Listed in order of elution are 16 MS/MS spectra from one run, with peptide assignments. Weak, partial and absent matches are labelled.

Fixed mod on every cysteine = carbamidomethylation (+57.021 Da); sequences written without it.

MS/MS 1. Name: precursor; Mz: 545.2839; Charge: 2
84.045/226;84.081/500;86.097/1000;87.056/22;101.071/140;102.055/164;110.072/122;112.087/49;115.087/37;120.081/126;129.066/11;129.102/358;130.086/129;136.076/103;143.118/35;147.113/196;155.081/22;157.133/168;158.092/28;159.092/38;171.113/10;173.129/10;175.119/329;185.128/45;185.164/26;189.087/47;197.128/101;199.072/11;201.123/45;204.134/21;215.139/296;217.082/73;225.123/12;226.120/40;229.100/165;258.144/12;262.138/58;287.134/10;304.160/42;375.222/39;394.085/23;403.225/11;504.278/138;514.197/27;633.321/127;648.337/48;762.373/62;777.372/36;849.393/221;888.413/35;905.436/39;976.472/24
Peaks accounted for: nothing assigned
Proposed peptides: unknown

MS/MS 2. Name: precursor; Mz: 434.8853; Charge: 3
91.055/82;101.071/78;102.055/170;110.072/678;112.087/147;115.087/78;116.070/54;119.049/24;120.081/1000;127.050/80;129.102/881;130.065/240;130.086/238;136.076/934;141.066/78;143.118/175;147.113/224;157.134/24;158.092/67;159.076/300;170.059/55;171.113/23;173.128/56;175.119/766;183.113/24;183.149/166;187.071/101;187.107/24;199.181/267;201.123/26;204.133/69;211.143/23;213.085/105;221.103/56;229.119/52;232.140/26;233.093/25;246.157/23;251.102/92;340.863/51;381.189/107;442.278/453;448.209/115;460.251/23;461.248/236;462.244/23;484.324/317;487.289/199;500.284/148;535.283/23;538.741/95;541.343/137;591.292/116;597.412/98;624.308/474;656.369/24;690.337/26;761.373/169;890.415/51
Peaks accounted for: nothing assigned
Proposed peptides: no confident match

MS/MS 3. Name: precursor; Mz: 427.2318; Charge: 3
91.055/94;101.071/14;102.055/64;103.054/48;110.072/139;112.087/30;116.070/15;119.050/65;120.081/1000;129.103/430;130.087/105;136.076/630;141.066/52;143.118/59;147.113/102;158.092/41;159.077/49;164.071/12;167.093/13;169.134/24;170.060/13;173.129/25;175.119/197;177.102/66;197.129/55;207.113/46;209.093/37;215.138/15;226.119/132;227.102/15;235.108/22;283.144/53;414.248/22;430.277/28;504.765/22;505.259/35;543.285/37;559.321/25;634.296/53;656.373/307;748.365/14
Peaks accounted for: nothing assigned
Proposed peptides: no reliable match

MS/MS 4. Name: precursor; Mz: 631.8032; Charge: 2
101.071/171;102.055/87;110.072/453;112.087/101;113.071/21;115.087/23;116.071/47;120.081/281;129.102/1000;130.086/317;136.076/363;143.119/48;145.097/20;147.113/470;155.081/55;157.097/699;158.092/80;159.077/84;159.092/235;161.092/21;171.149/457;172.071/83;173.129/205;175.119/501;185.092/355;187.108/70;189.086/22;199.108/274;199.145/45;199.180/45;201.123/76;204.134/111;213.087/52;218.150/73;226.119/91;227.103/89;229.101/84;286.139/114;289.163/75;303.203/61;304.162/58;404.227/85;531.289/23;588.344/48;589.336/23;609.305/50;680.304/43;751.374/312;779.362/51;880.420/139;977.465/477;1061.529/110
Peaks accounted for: nothing assigned
Proposed peptides: no confident match

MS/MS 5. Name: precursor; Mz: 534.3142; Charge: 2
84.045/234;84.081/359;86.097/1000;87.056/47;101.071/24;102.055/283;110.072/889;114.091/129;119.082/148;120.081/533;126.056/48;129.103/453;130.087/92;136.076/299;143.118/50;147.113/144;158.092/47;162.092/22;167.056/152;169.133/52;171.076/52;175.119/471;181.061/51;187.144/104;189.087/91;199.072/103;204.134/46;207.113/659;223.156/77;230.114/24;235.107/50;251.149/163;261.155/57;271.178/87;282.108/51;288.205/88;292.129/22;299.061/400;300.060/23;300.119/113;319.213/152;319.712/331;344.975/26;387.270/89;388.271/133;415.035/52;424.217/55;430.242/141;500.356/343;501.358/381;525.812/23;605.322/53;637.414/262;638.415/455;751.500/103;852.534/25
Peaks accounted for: nothing assigned
Proposed peptides: no reliable match

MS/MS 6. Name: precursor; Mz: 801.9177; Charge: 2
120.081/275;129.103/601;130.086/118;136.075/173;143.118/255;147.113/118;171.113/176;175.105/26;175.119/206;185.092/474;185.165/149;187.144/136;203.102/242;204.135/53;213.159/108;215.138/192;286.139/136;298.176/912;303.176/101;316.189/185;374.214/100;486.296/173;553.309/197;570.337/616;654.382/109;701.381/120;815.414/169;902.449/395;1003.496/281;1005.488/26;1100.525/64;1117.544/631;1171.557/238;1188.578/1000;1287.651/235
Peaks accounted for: nothing assigned
Proposed peptides: unidentified

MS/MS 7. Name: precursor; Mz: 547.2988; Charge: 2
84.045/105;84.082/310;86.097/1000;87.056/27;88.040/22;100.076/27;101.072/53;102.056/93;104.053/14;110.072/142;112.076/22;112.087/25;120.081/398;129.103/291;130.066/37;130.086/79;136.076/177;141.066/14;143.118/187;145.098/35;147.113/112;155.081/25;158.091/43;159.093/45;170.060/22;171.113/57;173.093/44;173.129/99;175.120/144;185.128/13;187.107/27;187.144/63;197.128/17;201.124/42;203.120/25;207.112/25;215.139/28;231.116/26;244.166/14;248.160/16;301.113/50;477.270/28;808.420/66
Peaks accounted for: [(147.113, "y1"), (248.160, "y2"), (477.270, "y5"), (171.113, "b2"), (129.103, "y1-H2O"), (130.086, "y1-NH3"), (143.118, "a2"), (145.098, "internal AT-CO"), (155.081, "internal AT-H2O"), (173.093, "internal AT"), (185.128, "internal IA"), (84.045, "imm. E-H2O"), (84.082, "imm. K-NH3"), (86.097, "imm. L/I"), (102.056, "imm. E"), (120.081, "imm. F")]
Proposed peptides:
1) GLEGFIATGTK (toss-up)
2) ATIGVEFQTK (long shot)
The fragments do not clearly separate these candidates.

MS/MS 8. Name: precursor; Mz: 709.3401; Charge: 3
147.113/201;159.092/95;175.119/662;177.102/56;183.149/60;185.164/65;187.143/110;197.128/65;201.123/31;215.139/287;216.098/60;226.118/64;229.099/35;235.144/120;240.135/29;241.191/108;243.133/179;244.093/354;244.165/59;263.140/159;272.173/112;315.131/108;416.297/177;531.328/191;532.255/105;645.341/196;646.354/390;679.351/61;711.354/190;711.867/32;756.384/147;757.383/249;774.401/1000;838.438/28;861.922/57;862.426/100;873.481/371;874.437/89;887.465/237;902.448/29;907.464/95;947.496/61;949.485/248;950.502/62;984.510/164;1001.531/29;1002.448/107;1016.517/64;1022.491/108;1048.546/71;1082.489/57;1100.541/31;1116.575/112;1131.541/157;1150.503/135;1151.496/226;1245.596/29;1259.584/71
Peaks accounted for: nothing assigned
Proposed peptides: not identified

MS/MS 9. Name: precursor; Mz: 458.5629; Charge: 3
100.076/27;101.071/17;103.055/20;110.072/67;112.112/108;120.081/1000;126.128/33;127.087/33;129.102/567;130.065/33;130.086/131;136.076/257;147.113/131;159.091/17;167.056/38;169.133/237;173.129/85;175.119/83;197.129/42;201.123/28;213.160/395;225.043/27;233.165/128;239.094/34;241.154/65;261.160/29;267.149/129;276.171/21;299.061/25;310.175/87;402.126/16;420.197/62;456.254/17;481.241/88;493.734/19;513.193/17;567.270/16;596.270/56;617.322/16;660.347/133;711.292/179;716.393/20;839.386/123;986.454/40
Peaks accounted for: nothing assigned
Proposed peptides: unassigned

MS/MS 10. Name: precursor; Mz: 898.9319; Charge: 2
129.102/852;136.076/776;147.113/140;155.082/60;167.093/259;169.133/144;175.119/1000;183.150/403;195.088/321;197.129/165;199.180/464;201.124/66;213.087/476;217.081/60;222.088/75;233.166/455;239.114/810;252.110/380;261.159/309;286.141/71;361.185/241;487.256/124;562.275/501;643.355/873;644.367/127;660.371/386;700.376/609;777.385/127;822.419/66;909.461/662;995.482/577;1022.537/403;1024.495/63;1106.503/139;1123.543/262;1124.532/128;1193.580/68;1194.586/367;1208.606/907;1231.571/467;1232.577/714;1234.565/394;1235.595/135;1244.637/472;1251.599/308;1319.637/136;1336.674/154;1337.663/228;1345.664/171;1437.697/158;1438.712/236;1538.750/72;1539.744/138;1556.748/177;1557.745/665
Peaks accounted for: [(175.119, "y1"), (562.275, "y4"), (822.419, "y6"), (909.461, "y7"), (1022.537, "y8"), (1208.606, "y10"), (1336.674, "y11"), (1437.697, "y12"), (1235.595, "b13"), (1319.637, "y11-NH3"), (1438.712, "y12 isotope")]
Proposed peptides:
1) GSGSATQGEISFISWNR (near certain)
Modified residues: none | Formula: C77H117N23O27 | Theoretical neutral mass: 1795.8489 Da | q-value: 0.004

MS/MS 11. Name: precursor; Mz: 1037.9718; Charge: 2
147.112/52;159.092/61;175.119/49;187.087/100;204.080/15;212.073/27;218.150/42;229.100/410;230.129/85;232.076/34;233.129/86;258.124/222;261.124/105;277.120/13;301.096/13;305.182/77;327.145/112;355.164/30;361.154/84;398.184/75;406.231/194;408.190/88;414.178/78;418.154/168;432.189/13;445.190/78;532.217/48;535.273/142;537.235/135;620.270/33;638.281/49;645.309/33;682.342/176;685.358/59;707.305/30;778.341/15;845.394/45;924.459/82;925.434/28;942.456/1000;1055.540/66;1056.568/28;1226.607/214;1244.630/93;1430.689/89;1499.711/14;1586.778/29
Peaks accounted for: nothing assigned
Proposed peptides: not identified

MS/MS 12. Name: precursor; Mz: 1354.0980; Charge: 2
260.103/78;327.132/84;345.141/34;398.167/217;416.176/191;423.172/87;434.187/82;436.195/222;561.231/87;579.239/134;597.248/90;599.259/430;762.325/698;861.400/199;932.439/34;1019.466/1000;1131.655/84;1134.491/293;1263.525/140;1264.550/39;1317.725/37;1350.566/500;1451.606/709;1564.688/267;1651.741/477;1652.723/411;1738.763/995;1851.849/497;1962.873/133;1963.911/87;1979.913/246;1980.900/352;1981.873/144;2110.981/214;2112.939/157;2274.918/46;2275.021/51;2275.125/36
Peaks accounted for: nothing assigned
Proposed peptides: no peptide assigned

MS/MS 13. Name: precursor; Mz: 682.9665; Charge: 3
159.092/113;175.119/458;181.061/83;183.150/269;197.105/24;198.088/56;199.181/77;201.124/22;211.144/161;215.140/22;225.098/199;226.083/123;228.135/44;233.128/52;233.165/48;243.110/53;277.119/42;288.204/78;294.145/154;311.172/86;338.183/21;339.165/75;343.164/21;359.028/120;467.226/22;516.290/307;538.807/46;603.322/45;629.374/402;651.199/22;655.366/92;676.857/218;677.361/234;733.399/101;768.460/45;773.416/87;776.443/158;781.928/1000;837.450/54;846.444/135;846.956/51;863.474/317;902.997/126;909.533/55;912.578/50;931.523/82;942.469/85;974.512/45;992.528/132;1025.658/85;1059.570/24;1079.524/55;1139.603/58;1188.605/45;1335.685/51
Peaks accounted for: nothing assigned
Proposed peptides: unassigned

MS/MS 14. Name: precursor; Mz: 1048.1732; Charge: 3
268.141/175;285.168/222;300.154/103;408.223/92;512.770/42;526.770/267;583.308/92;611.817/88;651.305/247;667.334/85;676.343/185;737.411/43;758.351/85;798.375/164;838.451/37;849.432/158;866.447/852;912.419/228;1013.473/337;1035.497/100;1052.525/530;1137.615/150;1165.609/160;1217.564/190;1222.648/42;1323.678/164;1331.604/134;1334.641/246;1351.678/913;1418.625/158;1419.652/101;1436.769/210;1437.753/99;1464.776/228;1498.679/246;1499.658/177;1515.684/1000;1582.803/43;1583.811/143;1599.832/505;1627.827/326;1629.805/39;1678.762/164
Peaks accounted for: nothing assigned
Proposed peptides: none found

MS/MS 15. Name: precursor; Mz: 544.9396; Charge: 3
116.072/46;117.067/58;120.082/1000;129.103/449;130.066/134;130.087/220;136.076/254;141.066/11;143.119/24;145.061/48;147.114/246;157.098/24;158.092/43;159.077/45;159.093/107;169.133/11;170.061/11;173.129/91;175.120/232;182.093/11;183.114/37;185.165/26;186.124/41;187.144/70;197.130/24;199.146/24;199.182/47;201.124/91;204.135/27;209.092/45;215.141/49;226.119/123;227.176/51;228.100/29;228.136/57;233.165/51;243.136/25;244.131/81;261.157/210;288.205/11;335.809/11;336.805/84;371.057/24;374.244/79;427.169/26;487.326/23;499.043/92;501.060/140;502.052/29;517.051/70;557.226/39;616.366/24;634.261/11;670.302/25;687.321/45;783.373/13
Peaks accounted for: nothing assigned
Proposed peptides: unidentified

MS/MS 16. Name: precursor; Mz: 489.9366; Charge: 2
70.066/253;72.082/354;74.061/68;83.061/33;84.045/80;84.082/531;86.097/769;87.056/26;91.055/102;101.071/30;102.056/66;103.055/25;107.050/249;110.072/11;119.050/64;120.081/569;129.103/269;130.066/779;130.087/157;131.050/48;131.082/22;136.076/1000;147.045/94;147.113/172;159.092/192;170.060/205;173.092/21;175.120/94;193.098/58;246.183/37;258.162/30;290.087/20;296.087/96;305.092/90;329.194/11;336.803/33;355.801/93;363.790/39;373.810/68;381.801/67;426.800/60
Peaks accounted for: nothing assigned
Proposed peptides: no peptide assigned

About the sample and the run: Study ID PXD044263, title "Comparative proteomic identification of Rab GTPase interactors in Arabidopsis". Species sampled: Arabidopsis thaliana. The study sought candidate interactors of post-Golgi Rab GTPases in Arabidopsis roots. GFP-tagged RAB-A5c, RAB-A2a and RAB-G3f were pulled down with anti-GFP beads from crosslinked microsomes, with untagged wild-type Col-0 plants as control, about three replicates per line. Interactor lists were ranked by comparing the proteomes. Experimental condition: strain: Col-0; material: roots; treatment: naphthyl acetic acid; dose: 5 µM; time: 3 days after treatment (17 days growth); medium: 0.3x Murashige and Skoog, 1% sucrose, liquid; extract: anti-GFP co-immunoprecipitation of crosslinked microsomes. Cleaved with trypsin. For these measurements the instrument was Q Exactive.